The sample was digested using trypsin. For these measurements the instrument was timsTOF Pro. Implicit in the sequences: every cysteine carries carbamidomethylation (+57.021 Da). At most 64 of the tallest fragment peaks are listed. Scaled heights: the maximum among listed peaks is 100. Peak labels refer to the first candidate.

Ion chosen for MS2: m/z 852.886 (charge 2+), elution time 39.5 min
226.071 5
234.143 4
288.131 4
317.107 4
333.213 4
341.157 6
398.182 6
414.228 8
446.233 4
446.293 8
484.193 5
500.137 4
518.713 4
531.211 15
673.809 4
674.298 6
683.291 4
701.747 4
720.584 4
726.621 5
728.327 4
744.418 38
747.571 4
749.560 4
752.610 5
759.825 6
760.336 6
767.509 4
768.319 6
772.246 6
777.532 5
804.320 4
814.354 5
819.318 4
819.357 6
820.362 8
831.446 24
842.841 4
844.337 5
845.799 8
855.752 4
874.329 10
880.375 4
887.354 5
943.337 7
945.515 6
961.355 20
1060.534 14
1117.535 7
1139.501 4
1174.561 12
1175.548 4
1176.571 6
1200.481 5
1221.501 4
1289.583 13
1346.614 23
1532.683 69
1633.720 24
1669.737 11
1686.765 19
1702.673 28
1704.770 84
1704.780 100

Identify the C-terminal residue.
K, that is, lysine.

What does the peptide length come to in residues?
17 amino acid residues.

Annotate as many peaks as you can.
234.143 (y2 +SK); 333.213 (y3 +V); 446.293 (y4 +I); 744.418 (y7 +PSN); 831.446 (y8 +S); 1060.534 (y10 +DN); 1117.535 (y11 +G); 1174.561 (y12 +G); 1289.583 (y13 +D); 1346.614 (y14 +G); 673.809 (y14++); 1532.683 (y15 +W); 1633.720 (y16 +T); 531.211 (b5); 874.329 (b9); 961.355 (b10 +S); 341.157 (b3-H2O); 398.182 (b4-H2O); 943.337 (b10-H2O); 1704.770 (parent); 288.131 (TW internal); 317.107 (DNS internal); 414.228 (SNIV internal)

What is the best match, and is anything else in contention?
ATWGDGGDNSPSNIVSK
Estimated confidence: very strong

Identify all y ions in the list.
y2, y3, y4, y7, y8, y10, y11, y12, y13, y14, y15 and y16.